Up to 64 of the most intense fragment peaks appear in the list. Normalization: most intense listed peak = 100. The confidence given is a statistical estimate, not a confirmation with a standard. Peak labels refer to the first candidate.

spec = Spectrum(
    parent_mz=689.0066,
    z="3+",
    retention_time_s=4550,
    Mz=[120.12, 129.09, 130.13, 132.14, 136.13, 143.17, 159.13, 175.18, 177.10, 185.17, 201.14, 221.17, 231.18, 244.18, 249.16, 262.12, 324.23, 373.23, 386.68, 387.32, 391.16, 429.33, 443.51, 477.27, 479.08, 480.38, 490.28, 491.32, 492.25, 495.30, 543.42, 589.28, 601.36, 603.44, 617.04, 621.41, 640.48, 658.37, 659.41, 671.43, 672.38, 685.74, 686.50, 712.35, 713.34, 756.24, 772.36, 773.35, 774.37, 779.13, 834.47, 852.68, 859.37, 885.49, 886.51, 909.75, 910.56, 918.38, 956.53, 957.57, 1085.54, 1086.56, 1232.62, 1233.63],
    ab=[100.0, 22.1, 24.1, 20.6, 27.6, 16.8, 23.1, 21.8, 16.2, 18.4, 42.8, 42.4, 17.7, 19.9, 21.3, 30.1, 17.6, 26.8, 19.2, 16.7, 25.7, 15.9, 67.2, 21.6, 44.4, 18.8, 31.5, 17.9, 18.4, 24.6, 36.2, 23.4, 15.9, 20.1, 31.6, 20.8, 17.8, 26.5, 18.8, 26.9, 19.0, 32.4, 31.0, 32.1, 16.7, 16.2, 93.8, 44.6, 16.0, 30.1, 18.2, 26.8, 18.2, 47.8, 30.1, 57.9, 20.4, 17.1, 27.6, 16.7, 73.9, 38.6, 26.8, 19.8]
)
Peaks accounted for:
- 120.12: imm(F)
- 772.36: b7
- 1085.54: b10
- 443.51: b8^2+
- 885.49: b8
- 773.35: b7 isotope
- 479.08: b9^2+
- 1086.56: b10 isotope
- 543.42: b10^2+
- 617.04: b11^2+
- 886.51: b8 isotope
- 956.53: b9
- 136.13: imm(Y)
- 1232.62: b11
- 658.37: b6
- 495.30: b5
- 477.27: b5-18
- 621.41: y5
- 132.14: y1
- 1233.63: b11 isotope
- 386.68: b7^2+
- 492.25: y4
- 231.18: y2
- 918.38: b16^2+
- 957.57: b9 isotope
- 177.10: b2-18
Sequence: HGQATYNLAEFLVENM[Oxidation]VL (confidence 0.99)
PTMs: oxidation on M16 | Chemical formula: C92H141N23O29S | Calculated mass: 2063.9986 Da | Cleavages seen: 11 of 17 | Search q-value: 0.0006 | Protein: Uncharacterized protein (A0A913X0D8) | Measured neutral mass: 2063.998 Da

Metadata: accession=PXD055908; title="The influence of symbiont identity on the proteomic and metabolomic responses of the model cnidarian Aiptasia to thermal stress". Organism of origin: Exaiptasia diaphana. The sample: material: host tissue fraction (symbionts removed). Protease for the digest: trypsin. Acquired on Orbitrap Fusion Lumos with HCD. The fragment scans are low resolution (about ±0.5 m/z).